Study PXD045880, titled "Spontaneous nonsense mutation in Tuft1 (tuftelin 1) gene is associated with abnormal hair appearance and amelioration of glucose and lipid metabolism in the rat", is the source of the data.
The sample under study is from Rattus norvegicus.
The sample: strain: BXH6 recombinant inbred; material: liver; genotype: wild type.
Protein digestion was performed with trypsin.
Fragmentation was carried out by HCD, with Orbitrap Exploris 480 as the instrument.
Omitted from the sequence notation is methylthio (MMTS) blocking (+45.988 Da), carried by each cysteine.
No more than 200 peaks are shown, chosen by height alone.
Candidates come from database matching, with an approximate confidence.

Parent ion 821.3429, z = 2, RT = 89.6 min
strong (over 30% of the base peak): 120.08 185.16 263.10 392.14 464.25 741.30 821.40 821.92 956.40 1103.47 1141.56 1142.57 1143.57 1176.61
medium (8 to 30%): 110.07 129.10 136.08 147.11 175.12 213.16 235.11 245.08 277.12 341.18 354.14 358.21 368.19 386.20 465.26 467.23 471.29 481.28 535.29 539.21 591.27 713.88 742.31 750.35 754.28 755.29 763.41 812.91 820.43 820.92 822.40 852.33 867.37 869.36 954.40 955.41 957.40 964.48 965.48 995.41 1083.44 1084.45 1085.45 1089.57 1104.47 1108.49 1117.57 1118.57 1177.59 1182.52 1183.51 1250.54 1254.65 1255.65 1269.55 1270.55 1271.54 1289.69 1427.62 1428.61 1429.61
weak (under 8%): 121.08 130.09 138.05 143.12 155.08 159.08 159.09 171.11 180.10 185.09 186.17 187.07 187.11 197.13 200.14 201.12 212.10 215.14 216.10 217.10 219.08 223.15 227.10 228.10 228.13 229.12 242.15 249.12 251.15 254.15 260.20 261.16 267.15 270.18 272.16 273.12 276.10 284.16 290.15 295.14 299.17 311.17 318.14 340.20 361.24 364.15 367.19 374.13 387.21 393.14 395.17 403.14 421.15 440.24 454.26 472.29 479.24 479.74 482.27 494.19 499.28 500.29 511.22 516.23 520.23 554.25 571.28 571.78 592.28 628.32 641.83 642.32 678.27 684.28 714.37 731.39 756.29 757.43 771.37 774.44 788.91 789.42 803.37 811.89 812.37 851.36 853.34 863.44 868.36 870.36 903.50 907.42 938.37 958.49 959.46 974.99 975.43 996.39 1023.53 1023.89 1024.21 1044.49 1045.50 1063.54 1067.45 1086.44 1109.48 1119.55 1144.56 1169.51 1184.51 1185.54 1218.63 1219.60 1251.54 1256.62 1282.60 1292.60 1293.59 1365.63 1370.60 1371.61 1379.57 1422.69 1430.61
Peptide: FDEFFSQGCAPGYK (99%)
Modified residues: only the fixed ones
Calculated monoisotopic mass: 1640.6640 Da
Error: +4.4 ppm
Share of listed intensity explained: 27%
Neutral mass: 1640.671 Da
Order not shown by the fragments: F1-D2, G12-Y13
Peak assignments: 120.08 -> Imm-F; 121.08 -> Imm-F M+1; 129.10 -> y1-H2O; 130.09 -> y1-NH3; 136.08 -> Imm-Y; 147.11 -> y1; 235.11 -> a2; 263.10 -> b2; 273.12 -> int SQG; 318.14 -> int PGY; 364.15 -> a3; 367.19 -> y3; 374.13 -> b3-H2O; 392.14 -> b3; 393.14 -> b3 M+1; 464.25 -> y4; 511.22 -> a4; 535.29 -> y5; 539.21 -> b4; 684.28 -> y6; 741.30 -> y7; 742.31 -> y7 M+1; 852.33 -> y8-NH3; 853.34 -> y8-NH3 M+1; 869.36 -> y8; 870.36 -> y8 M+1; 956.40 -> y9; 957.40 -> y9 M+1; 1086.44 -> y10-NH3; 1103.47 -> y10; 1104.47 -> y10 M+1; 1250.54 -> y11; 1251.54 -> y11 M+1; 1379.57 -> y12